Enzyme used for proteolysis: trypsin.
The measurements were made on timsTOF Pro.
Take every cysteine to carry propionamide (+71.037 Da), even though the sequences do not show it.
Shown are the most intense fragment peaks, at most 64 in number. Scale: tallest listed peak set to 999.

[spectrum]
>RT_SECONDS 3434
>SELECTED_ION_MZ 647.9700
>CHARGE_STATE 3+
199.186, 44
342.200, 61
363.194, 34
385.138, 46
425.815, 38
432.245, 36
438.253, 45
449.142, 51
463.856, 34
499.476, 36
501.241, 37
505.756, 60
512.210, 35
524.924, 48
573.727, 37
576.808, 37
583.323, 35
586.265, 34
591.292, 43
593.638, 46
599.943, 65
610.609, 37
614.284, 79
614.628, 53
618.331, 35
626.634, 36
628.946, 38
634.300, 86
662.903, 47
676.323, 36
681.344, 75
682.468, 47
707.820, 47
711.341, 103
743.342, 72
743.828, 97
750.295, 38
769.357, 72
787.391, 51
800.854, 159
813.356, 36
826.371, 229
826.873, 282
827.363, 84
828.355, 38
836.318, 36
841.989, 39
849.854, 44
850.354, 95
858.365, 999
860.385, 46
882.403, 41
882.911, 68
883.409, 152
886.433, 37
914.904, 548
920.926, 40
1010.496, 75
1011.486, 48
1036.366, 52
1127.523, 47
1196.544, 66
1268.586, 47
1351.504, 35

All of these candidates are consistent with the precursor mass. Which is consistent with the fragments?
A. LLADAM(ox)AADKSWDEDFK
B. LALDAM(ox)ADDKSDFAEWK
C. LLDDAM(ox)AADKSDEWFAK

It is C, LLDDAM(ox)AADKSDEWFAK.

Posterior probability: 99%
Peaks accounted for: 882.403 (y7) | 1010.496 (y8) | 505.756 (y8²⁺) | 1196.544 (y10) | 634.300 (y11²⁺) | 707.820 (y12²⁺) | 743.342 (y13²⁺) | 800.854 (y14²⁺) | 858.365 (y15²⁺) | 914.904 (y16²⁺) | 342.200 (b3) | 711.341 (y13-CH4SO²⁺) | 826.371 (y15-CH4SO²⁺) | 849.854 (y15-NH3²⁺) | 882.911 (y16-CH4SO²⁺) | 626.634 (precursor-CH4SO³⁺) | 826.873 (y15-CH4SO²⁺ 13C)